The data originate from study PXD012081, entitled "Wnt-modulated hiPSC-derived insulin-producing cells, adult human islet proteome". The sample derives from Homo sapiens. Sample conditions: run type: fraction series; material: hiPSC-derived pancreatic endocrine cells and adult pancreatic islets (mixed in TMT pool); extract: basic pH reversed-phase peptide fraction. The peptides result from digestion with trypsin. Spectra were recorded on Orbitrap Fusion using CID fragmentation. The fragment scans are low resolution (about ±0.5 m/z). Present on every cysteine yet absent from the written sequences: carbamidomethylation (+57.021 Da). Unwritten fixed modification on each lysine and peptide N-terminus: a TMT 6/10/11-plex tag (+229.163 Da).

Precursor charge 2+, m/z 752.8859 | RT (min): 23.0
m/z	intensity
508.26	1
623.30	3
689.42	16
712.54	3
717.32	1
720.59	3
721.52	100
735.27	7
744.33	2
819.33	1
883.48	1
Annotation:
- 623.30: b4-H2O
ID: SINPGETAPSM[Oxidation]R, low, 60% or something else, low, 40%
Observed mass: 1503.757 Da